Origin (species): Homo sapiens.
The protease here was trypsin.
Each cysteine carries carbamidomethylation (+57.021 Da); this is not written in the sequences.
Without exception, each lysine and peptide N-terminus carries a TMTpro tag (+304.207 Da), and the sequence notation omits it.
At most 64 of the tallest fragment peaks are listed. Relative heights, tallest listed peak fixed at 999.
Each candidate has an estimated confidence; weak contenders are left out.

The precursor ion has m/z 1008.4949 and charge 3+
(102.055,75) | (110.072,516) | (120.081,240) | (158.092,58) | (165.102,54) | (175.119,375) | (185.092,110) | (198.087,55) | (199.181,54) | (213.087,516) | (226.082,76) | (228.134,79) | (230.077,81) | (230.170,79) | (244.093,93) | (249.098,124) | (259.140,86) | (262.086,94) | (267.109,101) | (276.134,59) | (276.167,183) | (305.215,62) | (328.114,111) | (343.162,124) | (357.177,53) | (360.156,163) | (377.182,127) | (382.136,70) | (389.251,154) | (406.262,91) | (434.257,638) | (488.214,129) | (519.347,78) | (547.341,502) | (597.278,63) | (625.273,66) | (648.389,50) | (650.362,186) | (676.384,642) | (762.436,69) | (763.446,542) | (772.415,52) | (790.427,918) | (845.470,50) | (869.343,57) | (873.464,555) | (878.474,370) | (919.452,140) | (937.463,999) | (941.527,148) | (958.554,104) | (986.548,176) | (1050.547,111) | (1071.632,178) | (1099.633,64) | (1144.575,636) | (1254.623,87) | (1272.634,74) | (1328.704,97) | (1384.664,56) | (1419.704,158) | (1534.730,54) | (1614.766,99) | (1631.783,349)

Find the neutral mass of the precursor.
With 1.00728 as the proton mass, (m/z − 1.00728) × 3 = 3022.463 Da.

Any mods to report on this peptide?
Yes, the peptide bears oxidation on M5.

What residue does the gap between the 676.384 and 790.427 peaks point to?
The observed gap, 114.043, agrees with the residue mass of asparagine (N), 114.043.

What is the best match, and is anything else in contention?
EIENM[+15.9949]ILNDPDFQHEDLNFLTR (0.99)

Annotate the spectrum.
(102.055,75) immonium E | (110.072,516) immonium H | (120.081,240) immonium F | (158.092,58) y1-NH3 | (165.102,54) ? | (175.119,375) y1 | (185.092,110) DP-CO internal | (198.087,55) ? | (199.181,54) ? | (213.087,516) DP internal | (226.082,76) EN-H2O internal | (228.134,79) LN internal | (230.077,81) ND internal | (230.170,79) ? | (244.093,93) EN internal | (249.098,124) HE-H2O internal | (259.140,86) y2-NH3 | (262.086,94) NM[+15.9949] internal | (267.109,101) HE internal | (276.134,59) FQ internal | (276.167,183) y2 | (305.215,62) tag ion | (328.114,111) DPD internal | (343.162,124) LND internal | (357.177,53) IEN internal | (360.156,163) PDF internal | (377.182,127) ? | (382.136,70) HED internal | (389.251,154) y3 | (406.262,91) a1 | (434.257,638) b1 | (488.214,129) PDFQ internal | (519.347,78) a2 | (547.341,502) b2 | (597.278,63) ? | (625.273,66) PDFQH internal | (648.389,50) a3 | (650.362,186) y5 | (676.384,642) b3 | (762.436,69) a4 | (763.446,542) y6 | (772.415,52) b4-H2O | (790.427,918) b4 | (845.470,50) ? | (869.343,57) ? | (873.464,555) b5-CH4SO | (878.474,370) y7 | (919.452,140) b5-H2O | (937.463,999) b5 | (941.527,148) ? | (958.554,104) ? | (986.548,176) b6-CH4SO | (1050.547,111) b6 | (1071.632,178) ? | (1099.633,64) b7-CH4SO | (1144.575,636) y9 | (1254.623,87) y10-H2O | (1272.634,74) y10 | (1328.704,97) b9-CH4SO | (1384.664,56) ? | (1419.704,158) y11 | (1534.730,54) y12 | (1614.766,99) y13-NH3 | (1631.783,349) y13

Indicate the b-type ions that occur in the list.
b1, b2, b3, b4, b5 and b6.